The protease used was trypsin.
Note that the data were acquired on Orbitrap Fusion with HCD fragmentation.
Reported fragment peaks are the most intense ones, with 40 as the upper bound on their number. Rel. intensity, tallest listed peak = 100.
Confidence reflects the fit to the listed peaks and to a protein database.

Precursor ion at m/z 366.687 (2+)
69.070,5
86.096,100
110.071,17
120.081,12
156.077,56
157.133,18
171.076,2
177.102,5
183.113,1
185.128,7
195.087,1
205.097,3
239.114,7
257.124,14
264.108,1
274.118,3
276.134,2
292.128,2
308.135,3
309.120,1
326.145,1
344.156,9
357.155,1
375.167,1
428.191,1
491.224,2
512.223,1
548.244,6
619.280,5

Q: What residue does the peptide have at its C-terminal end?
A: Histidine (H)

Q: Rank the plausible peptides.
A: IAGFSTH
Assignment confidence: 0.99

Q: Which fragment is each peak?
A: 86.096 = imm(L/I) | 156.077 = y1 | 157.133 = a2 | 110.071 = imm(H) | 257.124 = y2 | 120.081 = imm(F) | 344.156 = y3 | 239.114 = y2-H2O | 185.128 = b2 | 548.244 = y5 | 177.102 = internal-GF-CO | 619.280 = y6 | 205.097 = internal-GF | 274.118 = internal-GFS-H2O | 491.224 = y4 | 292.128 = internal-GFS | 276.134 = internal-AGF | 326.145 = y3-H2O